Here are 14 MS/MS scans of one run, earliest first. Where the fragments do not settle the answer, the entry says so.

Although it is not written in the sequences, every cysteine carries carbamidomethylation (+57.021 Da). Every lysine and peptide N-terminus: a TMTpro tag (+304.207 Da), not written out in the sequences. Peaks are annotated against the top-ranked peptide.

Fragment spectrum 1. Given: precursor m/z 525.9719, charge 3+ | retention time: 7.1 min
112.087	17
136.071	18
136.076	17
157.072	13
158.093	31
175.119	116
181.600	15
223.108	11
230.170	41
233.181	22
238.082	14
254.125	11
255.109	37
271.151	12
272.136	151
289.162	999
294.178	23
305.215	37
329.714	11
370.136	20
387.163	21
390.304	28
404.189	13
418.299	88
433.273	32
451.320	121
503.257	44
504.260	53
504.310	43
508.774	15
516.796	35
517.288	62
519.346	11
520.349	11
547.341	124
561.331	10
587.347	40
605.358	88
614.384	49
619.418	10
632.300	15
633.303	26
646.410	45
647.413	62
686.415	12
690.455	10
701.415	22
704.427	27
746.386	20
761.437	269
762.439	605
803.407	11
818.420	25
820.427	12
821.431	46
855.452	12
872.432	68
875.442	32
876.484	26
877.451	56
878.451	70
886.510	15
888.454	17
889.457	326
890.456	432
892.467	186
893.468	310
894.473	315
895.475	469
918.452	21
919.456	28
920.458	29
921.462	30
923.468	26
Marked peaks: y1 +K 451.320 | y2 +Y 614.384 | y3 +S 701.415 | b1 +Q 433.273 | b2 +A 504.310 | b3 +T 605.358 | b4 +V 704.427 | y5-17 855.452 | b3-18 587.347 | b4-18 686.415 | immonium Y 136.076 | cleaved tag 305.215
Proposed sequence: QATVGNSYK [0.90]

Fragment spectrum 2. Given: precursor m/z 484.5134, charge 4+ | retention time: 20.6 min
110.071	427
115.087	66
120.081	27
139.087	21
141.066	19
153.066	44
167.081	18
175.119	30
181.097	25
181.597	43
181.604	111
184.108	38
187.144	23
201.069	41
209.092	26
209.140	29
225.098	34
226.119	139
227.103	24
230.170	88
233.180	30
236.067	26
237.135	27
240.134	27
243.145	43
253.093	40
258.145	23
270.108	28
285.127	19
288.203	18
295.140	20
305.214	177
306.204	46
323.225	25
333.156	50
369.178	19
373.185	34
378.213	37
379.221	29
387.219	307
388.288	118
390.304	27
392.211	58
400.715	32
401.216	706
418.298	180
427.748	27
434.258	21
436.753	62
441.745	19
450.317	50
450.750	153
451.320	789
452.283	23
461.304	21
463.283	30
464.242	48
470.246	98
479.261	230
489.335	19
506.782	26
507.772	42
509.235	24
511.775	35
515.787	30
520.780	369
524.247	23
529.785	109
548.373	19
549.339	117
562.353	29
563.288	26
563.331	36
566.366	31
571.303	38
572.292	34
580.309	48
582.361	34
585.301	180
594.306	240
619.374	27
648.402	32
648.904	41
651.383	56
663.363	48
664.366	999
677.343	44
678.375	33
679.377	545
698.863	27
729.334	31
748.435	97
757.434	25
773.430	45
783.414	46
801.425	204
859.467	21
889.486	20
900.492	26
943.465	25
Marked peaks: y1 +K 451.320 | y2 +M 582.361 | y3 +S(-18.01) 651.383 | y4 +P 748.435 | b1 +L 418.298 | b2 +M 549.339 | b3 +D 664.366 | b4 +H 801.425 | b4(2+) 401.216 | b5 +V 900.492 | b5(2+) 450.750 | b6(2+) +G 479.261 | b7(2+) +T 529.785 | b8(2+) +E 594.306 | b10(2+) +PS(-18.01) 677.343 | y5-18 859.467 | b4-18 783.414 | b4-18(2+) 392.211 | b5-18(2+) 441.745 | b7-18(2+) 520.780 | b8-18(2+) 585.301 | a1 390.304 | a4 773.430 | PS(-18.01)-28 internal 139.087 | PS(-18.01) internal 167.081 | S(-18.01)M internal 201.069 | EP-18 internal 209.092 | HV-28 internal 209.140 | DH-28 internal 225.098 | EP internal 227.103 | HV internal 237.135 | VGT-18 internal 240.134 | DH internal 253.093 | VGT internal 258.145 | immonium H 110.071 | cleaved tag 305.214
Proposed sequence: LMDHVGTEPS(-18.01)MK [0.85]

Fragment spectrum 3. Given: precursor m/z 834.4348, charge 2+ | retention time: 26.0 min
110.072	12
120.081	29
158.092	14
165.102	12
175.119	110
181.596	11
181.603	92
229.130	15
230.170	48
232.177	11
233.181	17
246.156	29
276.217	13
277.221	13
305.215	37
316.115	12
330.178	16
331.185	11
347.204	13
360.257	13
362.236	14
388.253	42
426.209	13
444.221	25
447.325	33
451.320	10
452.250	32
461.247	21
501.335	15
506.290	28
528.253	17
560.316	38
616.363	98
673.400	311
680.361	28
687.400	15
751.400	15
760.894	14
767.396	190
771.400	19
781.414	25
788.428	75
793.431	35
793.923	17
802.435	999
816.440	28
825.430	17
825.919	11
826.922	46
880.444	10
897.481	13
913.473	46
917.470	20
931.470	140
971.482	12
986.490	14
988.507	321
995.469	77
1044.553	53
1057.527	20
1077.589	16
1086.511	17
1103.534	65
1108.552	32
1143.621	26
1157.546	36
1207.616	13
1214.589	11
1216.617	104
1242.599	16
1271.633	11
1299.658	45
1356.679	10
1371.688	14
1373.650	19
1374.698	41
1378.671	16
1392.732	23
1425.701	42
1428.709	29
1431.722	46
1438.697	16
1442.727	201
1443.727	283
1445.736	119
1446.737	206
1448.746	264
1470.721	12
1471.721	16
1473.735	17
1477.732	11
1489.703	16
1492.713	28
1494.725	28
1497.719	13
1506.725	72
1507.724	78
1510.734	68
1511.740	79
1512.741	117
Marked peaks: y1 +R 175.119 | y2 +A 246.156 | y3 +T 347.204 | y4 +N 461.247 | y5 +V 560.316 | y6 +I 673.400 | y7 +D 788.428 | y8 +E 917.470 | y9 +A 988.507 | y10 +D 1103.534 | y11 +L 1216.617 | b1 +M(+15.99) 452.250 | b3 +LD 680.361 | b4 +A 751.400 | b5 +E 880.444 | b6 +D 995.469 | b7 +I 1108.552 | b8 +V 1207.616 | y1-17 158.092 | y2-17 229.130 | y3-17 330.178 | y4-17 444.221 | y7-17 771.400 | y9-17 971.482 | y10-17 1086.511 | b2-64 501.335 | b3-64 616.363 | b4-64 687.400 | b5-64 816.440 | b6-64 931.470 | b7-64 1044.553 | b8-64 1143.621 | precursor-64(2+) 802.435 | precursor-18(2+) 825.430 | precursor-17(2+) 825.919 | DAE internal 316.115 | cleaved tag 305.215
Proposed sequence: M(+15.99)LDAEDIVNTAR [0.99]

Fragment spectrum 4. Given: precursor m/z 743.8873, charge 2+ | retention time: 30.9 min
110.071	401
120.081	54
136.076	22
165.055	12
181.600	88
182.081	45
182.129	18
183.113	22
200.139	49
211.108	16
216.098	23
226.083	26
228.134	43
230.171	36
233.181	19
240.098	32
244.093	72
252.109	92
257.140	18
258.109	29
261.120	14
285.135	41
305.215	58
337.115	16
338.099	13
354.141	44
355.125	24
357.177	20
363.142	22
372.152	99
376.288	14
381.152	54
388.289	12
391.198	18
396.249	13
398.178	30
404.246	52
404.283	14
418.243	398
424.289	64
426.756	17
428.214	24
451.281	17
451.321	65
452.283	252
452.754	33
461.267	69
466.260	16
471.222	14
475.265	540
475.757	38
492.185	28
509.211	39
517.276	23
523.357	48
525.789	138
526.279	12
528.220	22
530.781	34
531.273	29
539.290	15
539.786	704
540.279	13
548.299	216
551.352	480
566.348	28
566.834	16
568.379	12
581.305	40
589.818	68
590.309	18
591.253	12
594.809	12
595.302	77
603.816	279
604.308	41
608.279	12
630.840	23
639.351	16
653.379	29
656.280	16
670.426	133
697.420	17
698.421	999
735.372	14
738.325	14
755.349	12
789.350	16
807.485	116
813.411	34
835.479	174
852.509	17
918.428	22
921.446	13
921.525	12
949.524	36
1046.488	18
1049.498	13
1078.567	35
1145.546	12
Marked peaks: y1 +Y 182.081 | y6 789.350 | b1 +F 452.283 | b2 +V 551.352 | b3 +F 698.421 | b4 +H 835.479 | b4(2+) 418.243 | b5 +N 949.524 | b5(2+) 475.265 | b6 +E 1078.567 | b6(2+) 539.786 | b7(2+) +Q 603.816 | y3-18 391.198 | b5-18(2+) 466.260 | b6-18(2+) 530.781 | b6-17(2+) 531.273 | b7-18(2+) 594.809 | b7-17(2+) 595.302 | a1 424.289 | a2 523.357 | a3 670.426 | a4 807.485 | a5 921.525 | precursor-17(2+) 735.372 | QV-28 internal 200.139 | NE-28 internal 216.098 | NE-18 internal 226.083 | QV internal 228.134 | EQ-18 internal 240.098 | NE internal 244.093 | HN internal 252.109 | FH-28 internal 257.140 | EQ internal 258.109 | FH internal 285.135 | NEQ-18 internal 354.141 | EQV internal 357.177 | HNE-18 internal 363.142 | NEQ internal 372.152 | HNE internal 381.152 | NEQV internal 471.222 | HNEQ internal 509.211 | FHNE internal 528.220 | immonium H 110.071 | immonium F 120.081 | immonium Y 136.076 | cleaved tag 305.215
Proposed sequence: FVFHNEQVY [0.99]

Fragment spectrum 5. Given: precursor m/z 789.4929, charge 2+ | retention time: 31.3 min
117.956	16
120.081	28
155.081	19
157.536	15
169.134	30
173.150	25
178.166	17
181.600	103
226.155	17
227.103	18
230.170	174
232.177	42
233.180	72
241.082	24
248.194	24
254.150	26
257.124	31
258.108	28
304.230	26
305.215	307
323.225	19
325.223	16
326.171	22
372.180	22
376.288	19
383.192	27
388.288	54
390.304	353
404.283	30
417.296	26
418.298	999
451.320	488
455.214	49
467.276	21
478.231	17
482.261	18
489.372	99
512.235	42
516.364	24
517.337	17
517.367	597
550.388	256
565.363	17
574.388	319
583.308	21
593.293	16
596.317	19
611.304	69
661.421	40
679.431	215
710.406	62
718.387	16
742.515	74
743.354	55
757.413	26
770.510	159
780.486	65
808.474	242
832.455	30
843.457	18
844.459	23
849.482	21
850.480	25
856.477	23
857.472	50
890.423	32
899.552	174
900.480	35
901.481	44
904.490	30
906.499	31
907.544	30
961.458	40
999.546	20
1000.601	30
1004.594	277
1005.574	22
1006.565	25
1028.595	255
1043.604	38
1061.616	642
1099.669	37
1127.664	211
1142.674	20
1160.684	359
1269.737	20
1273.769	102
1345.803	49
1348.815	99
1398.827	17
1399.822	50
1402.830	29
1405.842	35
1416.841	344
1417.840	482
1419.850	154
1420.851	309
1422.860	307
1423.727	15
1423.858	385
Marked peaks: y1 +K 451.320 | y2 +V 550.388 | y3 +E 679.431 | y4 +E 808.474 | y5 +V 907.544 | y6 +P 1004.594 | y7 +G 1061.616 | y8 +V 1160.684 | b1 +L 418.298 | b2 +V 517.367 | b3 +G 574.388 | b5 +PV 770.510 | b6 +E 899.552 | b7 +E 1028.595 | b8 +V 1127.664 | y3-18 661.421 | y7-18 1043.604 | y8-18 1142.674 | a1 390.304 | a2 489.372 | a5 742.515 | a7 1000.601 | a8 1099.669 | precursor-18(2+) 780.486 | GP internal 155.081 | VGP internal 254.150 | PVE internal 326.171 | GPVE internal 383.192 | PVEE internal 455.214 | cleaved tag 305.215
Proposed sequence: LVGPVEEVK [0.99]

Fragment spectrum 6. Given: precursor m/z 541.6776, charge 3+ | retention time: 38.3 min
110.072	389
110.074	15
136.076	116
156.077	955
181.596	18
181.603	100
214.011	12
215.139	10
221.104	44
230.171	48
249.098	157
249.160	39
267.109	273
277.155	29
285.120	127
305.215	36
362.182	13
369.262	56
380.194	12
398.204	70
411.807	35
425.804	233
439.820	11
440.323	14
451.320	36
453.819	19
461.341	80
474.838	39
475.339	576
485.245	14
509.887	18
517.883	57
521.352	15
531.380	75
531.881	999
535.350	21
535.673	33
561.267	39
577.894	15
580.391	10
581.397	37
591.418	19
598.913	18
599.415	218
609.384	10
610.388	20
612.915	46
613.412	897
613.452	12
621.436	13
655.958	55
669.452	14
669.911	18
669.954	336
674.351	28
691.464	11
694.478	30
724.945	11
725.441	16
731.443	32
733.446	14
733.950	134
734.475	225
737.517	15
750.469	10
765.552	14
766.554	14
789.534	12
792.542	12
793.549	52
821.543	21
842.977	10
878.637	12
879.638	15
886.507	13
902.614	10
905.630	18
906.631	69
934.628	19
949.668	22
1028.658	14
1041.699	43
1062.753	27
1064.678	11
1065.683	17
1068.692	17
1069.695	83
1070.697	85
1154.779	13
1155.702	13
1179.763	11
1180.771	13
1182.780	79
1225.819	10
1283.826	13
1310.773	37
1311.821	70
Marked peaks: y1 +H 156.077 | y2 +E 285.120 | y3 +L 398.204 | y4 +Y 561.267 | y5 +L 674.351 | y7 +LV 886.507 | b1 +K 737.517 | b1(2+) 369.262 | b2(2+) +L 425.804 | b3 +V 949.668 | b3(2+) 475.339 | b4 +L 1062.753 | b4(2+) 531.881 | b5 +Y 1225.819 | b5(2+) 613.412 | b6(2+) +L 669.954 | b7(2+) +E 734.475 | y2-18 267.109 | y3-18 380.194 | precursor-18(3+) 535.673 | LY-28 internal 249.160 | LY internal 277.155 | immonium H 110.072 | immonium Y 136.076 | cleaved tag 305.215
Proposed sequence: KLVLYLEH [0.99]

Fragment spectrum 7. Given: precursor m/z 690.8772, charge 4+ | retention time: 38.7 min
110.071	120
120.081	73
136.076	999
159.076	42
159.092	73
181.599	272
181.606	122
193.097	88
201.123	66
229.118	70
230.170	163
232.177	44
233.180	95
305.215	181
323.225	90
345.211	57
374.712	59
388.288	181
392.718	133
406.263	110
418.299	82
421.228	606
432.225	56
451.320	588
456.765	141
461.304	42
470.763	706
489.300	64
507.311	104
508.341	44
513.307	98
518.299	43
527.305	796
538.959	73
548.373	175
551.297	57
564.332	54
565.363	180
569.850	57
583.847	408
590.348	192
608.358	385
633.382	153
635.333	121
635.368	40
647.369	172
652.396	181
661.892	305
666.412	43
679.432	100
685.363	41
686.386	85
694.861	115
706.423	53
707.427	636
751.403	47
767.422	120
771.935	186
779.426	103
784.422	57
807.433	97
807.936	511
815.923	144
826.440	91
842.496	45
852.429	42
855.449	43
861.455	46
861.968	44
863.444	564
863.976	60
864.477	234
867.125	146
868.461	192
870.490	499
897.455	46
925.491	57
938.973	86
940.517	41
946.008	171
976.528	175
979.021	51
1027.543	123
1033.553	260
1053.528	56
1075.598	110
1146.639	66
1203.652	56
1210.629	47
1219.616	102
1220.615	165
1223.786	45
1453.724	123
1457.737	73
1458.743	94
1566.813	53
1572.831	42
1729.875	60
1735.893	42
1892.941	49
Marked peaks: y1 +K 451.320 | y2 +N 565.363 | y3 +S 652.396 | y4 +D 767.422 | y6 +GT 925.491 | b3 +NLD 647.369 | b4 +H 784.422 | b4(2+) 392.718 | b5(2+) +G 421.228 | b6 +V 940.517 | b6(2+) 470.763 | b7(2+) +L 527.305 | b8(2+) +L 583.847 | b9(2+) +V 633.382 | b10(2+) +G 661.892 | b12(2+) +YG 771.935 | y3-17 635.368 | b7-18(2+) 518.299 | immonium H 110.071 | immonium Y 136.076 | cleaved tag 305.215
Proposed sequence: NLDHGVLLVGYGYEGTDSNK at M+1 [0.90]

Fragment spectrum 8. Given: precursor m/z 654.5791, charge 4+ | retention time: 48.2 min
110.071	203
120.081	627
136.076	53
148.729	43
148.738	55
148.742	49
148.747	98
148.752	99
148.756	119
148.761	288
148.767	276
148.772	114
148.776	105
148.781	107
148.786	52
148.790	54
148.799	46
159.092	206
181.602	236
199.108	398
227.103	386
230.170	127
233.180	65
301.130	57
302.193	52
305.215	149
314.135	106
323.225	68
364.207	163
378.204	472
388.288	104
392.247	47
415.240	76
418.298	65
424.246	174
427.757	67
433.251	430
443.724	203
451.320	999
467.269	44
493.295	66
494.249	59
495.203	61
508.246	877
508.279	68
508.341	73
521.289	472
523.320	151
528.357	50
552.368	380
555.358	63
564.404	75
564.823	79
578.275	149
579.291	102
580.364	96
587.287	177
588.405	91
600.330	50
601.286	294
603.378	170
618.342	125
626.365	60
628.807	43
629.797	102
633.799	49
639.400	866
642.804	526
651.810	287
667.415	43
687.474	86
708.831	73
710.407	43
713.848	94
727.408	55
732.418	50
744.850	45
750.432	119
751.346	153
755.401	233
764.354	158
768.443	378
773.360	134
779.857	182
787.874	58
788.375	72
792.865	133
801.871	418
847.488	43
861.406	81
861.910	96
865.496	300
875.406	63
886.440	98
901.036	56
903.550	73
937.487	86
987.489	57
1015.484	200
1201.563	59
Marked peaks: y1 +K 451.320 | y2 +T 552.368 | y3 +S 639.400 | y4 +E 768.443 | y5 +P 865.496 | y5(2+) 433.251 | b1 +S 392.247 | b2 +E 521.289 | b3 +P 618.342 | b4 +H 755.401 | b4(2+) 378.204 | b5 +M 886.440 | b5(2+) 443.724 | b6 +E 1015.484 | b6(2+) 508.246 | b7 +W 1201.563 | b7(2+) 601.286 | b8(2+) +T 651.810 | b9(2+) +W 744.850 | b10(2+) +G 773.360 | b11(2+) +G 801.871 | b12(2+) +F 875.406 | y4-18 750.432 | y5-18 847.488 | y5-18(2+) 424.246 | b3-18 600.330 | b8-18(2+) 642.804 | b10-18(2+) 764.354 | b11-18(2+) 792.865 | a2 493.295 | a4 727.408 | a6 987.489 | EP-28 internal 199.108 | EP internal 227.103 | WGG internal 301.130 | PES internal 314.135 | EPHM internal 495.203 | immonium H 110.071 | immonium F 120.081 | immonium W 159.092 | cleaved tag 305.215
Proposed sequence: SEPHMEWTWGGFPESTK at M+1 [0.99]

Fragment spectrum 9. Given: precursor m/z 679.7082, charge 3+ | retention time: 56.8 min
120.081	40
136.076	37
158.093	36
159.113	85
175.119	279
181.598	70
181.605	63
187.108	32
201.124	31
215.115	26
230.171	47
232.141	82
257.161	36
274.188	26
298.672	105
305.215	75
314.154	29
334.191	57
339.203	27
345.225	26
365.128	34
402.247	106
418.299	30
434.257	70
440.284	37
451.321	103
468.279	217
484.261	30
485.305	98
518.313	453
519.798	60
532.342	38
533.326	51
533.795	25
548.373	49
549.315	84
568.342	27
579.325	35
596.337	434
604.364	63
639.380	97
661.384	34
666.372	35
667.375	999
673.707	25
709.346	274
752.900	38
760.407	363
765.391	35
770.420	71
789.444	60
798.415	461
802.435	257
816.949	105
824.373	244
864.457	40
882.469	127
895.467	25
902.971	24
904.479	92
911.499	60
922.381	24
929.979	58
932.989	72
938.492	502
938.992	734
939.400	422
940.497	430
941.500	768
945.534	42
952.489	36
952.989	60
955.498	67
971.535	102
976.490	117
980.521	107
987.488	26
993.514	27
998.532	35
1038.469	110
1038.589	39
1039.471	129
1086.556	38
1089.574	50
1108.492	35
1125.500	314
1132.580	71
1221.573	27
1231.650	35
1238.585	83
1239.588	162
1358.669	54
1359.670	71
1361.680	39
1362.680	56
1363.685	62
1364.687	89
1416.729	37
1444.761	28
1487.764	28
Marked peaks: y1 +R 175.119 | y2 +V 274.188 | y4 +LM 518.313 | y8 993.514 | y14(2+) 752.900 | y15(2+) +V 802.435 | b1 +E 434.257 | b2 +V 533.326 | b3 +A 604.364 | b4 +G 661.384 | b5 +Q 789.444 | b7 +VG 945.534 | y1-17 158.093 | y2-17 257.161 | y8-17 976.490 | y10-17 1132.580 | y11-17 1231.650 | y13-17 1416.729 | y14-17 1487.764 | precursor-18(3+) 673.707 | cleaved tag 305.215
Proposed sequence: EVAGQVGVPLQDLMVR with a sodium ion in place of a proton (+21.982 Da) (unlocalised) [0.40]

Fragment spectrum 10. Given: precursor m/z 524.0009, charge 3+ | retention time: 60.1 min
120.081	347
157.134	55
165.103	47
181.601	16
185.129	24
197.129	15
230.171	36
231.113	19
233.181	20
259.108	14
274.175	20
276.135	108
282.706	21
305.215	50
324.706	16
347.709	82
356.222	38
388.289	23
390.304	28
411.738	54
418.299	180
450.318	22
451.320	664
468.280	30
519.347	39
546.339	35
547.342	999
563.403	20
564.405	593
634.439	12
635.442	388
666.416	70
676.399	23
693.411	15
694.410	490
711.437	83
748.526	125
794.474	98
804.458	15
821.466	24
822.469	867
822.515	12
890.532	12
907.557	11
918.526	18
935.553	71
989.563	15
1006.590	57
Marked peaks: y1 +K 451.320 | y2 +L 564.405 | y2(2+) 282.706 | y3 +A 635.442 | y4 +L 748.526 | b1 +L 418.299 | b2 +E 547.342 | b3 +F 694.410 | b4 +Q 822.469 | b5 +L 935.553 | b6 +A 1006.590 | b3-18 676.399 | b4-18 804.458 | b5-17 918.526 | b6-17 989.563 | a1 390.304 | a2 519.347 | a3 666.416 | a4 794.474 | a5 907.557 | LA-28 internal 157.134 | LA internal 185.129 | FQ internal 276.135 | immonium F 120.081 | cleaved tag 305.215
Proposed sequence: LEFQLALK [0.99]

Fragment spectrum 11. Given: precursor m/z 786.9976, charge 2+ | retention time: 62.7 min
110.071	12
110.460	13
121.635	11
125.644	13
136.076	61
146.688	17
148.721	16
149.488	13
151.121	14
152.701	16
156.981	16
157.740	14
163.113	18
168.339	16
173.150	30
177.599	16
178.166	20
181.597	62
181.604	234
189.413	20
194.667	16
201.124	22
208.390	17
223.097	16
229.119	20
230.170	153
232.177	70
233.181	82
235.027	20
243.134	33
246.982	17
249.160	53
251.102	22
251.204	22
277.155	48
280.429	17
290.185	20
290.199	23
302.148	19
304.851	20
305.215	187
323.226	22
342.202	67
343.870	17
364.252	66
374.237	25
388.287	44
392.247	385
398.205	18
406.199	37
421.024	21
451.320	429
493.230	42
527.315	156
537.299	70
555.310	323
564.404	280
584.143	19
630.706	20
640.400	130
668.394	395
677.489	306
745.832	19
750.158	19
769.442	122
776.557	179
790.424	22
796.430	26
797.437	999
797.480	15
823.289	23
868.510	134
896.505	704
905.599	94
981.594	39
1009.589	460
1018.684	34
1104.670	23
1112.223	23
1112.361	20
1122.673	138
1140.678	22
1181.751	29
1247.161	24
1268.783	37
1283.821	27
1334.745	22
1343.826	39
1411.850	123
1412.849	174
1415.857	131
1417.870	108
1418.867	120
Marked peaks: y1 +K 451.320 | y2 +L 564.404 | y3 +L 677.489 | y4 +V 776.557 | y5 +E 905.599 | y6 +L 1018.684 | y7 +Y 1181.751 | b1 +S 392.247 | b2 +Y 555.310 | b3 +L 668.394 | b4 +E 797.437 | b5 +V 896.505 | b6 +L 1009.589 | b7 +L 1122.673 | b2-18 537.299 | b7-18 1104.670 | a1 364.252 | a2 527.315 | a3 640.400 | a4 769.442 | a5 868.510 | a6 981.594 | EV-28 internal 201.124 | EV internal 229.119 | LE internal 243.134 | YL-28 internal 249.160 | YL internal 277.155 | LEV internal 342.202 | YLE internal 406.199 | immonium Y 136.076 | cleaved tag 305.215
Proposed sequence: SYLEVLLK [0.99]

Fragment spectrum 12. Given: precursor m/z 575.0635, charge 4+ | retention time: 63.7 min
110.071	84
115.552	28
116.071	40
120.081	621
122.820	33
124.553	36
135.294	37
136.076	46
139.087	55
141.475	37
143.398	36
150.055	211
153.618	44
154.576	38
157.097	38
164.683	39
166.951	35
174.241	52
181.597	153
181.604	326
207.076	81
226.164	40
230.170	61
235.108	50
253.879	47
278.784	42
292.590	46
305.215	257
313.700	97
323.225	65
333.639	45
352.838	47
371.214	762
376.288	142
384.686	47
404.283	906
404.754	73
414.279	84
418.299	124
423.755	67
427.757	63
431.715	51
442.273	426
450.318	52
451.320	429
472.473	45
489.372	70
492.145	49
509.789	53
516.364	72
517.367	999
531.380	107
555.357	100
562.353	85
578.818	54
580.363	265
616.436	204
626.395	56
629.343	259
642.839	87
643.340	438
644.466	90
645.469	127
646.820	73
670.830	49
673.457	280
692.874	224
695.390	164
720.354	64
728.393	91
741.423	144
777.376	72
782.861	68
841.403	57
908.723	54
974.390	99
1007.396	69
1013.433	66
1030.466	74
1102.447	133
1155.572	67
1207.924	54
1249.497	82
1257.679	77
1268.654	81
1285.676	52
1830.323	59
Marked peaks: y1 +K 451.320 | y1(2+) 226.164 | y2 +E 580.363 | y3 +D 695.390 | y8(2+) 646.820 | y9(2+) +F 720.354 | y10(2+) +N 777.376 | y12(2+) +GA 841.403 | b1 +V 404.283 | b2 +L 517.367 | b3 +V 616.436 | b4 +G 673.457 | b9 1285.676 | y2-18 562.353 | b9-17 1268.654 | a1 376.288 | a2 489.372 | a9 1257.679 | VG internal 157.097 | immonium F 120.081 | cleaved tag 305.215
Proposed sequence: VLVGANFEEVAFDEK, carrying a sodium ion in place of a proton (+21.982 Da) at an undetermined site [0.90]

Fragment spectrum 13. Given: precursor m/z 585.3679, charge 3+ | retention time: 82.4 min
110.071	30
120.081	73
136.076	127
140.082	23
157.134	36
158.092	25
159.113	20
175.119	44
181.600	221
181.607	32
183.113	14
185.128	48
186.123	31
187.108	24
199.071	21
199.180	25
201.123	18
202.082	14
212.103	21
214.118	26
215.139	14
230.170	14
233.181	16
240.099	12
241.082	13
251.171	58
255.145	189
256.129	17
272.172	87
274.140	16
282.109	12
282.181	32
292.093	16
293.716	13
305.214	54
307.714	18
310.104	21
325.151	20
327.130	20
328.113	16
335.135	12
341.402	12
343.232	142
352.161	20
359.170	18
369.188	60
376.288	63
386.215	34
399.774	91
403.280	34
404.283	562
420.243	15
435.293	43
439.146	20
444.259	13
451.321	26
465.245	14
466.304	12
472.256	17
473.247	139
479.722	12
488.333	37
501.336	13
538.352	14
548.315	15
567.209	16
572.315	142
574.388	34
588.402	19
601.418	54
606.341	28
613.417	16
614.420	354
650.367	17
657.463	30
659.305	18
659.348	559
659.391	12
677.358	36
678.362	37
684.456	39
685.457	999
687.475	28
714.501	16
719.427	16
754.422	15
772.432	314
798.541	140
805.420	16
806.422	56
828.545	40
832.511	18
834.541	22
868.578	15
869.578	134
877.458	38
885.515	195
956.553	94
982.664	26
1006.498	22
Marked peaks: y1 +R 175.119 | y2 +P 272.172 | y3 +N 386.215 | y4 +S 473.247 | y5 +V 572.315 | y6 +S 659.348 | y7 +I 772.432 | y8 +L 885.515 | y9 +A 956.553 | b1 +V 404.283 | b2 +P 501.336 | b3 +L 614.420 | b4 +A 685.457 | b5 +L 798.541 | b6 +A 869.578 | b7 +L 982.664 | y1-17 158.092 | y2-17 255.145 | y3-17 369.188 | y7-18 754.422 | a1 376.288 | a4 657.463 | LA-28 internal 157.134 | SV-28 internal 159.113 | IS-18 internal 183.113 | LA internal 185.128 | SV internal 187.108 | IS internal 201.123 | SN internal 202.082 | NP internal 212.103 | SVS-18 internal 256.129 | SVS internal 274.140 | PLA internal 282.181 | PLALA internal 466.304 | cleaved tag 305.214
Proposed sequence: VPLALALISVSNPR [0.99]

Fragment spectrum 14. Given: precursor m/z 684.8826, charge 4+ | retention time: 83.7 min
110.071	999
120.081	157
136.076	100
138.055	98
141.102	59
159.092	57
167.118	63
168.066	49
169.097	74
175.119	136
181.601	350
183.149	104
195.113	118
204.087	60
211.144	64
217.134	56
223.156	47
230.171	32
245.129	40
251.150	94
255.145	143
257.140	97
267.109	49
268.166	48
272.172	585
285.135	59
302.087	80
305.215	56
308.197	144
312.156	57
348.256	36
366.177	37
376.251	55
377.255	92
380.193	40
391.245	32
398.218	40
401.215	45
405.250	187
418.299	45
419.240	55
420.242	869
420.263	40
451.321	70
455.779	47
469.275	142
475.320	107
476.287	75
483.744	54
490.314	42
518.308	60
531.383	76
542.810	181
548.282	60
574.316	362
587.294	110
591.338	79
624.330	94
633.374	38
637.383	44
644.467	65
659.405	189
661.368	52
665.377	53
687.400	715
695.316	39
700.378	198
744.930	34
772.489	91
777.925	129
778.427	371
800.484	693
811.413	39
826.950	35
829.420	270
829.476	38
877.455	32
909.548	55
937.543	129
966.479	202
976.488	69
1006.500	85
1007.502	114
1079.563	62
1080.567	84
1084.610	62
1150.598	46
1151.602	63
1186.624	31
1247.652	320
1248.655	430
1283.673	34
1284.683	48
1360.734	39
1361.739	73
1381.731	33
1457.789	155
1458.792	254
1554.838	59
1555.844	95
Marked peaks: y1 +R 175.119 | y2 +P 272.172 | y3 +E 401.215 | y4 +W 587.294 | y5 +L 700.378 | y6 +E 829.420 | y7 +H 966.479 | y7(2+) 483.744 | y8 +L 1079.563 | y9 +A 1150.598 | y10 +P 1247.652 | y10(2+) 624.330 | y11 +L 1360.734 | y12 +P 1457.789 | y13 +P 1554.838 | y13(2+) 777.925 | b1 +D 420.242 | b3 +PG 574.316 | b4 +L 687.400 | b5 +L 800.484 | b6 +H 937.543 | b6(2+) 469.275 | b7 +F 1084.610 | b7(2+) 542.810 | b8(2+) +P 591.338 | b11(2+) +PPL 744.930 | y2-17 255.145 | y6-18 811.413 | a4 659.405 | a5 772.489 | a6 909.548 | PA-28 internal 141.102 | PP-28 internal 167.118 | PA internal 169.097 | PL-28 internal 183.149 | PP internal 195.113 | PL internal 211.144 | FP-28 internal 217.134 | LH-28 internal 223.156 | FP internal 245.129 | LH internal 251.150 | HF-28 internal 257.140 | HE internal 267.109 | PGL internal 268.166 | HF internal 285.135 | PPL internal 308.197 | LHE internal 380.193 | LHF internal 398.218 | PPPL internal 405.250 | PALH internal 419.240 | PPLPA internal 476.287 | PGLLH internal 518.308 | PALHE internal 548.282 | PALHEL internal 661.368 | PGLLHF internal 665.377 | immonium H 110.071 | immonium F 120.081 | immonium W 159.092 | cleaved tag 305.215 | y13(2+)+i 778.427 | y8+i 1080.567 | y9+i 1151.602 | y10+i 1248.655 | y11+i 1361.739 | y12+i 1458.792 | y13+i 1555.844
Proposed sequence: DPGLLHFPPPLPALHELWEPR at M+1 [0.99]

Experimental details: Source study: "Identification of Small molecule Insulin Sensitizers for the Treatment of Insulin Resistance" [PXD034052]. Taxonomy: Mus musculus. The sample: multiplex: pooled TMTpro-16plex channels of mixed experimental conditions. Proteins were proteolysed with trypsin. MS2 spectra: HCD, acquired on Orbitrap Eclipse.